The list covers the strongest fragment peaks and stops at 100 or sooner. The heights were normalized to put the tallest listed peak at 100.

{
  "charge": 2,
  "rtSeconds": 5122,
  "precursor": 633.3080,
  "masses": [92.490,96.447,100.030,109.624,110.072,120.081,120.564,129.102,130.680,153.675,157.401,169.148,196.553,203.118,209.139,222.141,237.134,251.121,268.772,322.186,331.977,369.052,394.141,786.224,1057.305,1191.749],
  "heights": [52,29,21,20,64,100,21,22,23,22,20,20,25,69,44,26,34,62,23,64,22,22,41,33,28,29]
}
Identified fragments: imm(H) 110.072; imm(F) 120.081; a2 209.139; b2 237.134; y2 322.186
Best hit: HVMNSFLDFR
P(correct): 60%
Close rivals: -
Neutral mass: 1264.601 Da

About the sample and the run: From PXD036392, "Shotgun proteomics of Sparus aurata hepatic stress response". The sample originates from Sparus aurata. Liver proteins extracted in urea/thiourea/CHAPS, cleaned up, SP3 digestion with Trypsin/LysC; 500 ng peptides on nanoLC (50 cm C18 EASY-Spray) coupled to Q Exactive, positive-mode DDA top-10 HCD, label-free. Sample conditions: material: liver; trial: overcrowding; time: 54 days. Proteolytic enzyme: trypsin. Mass spectrometer used: Q Exactive.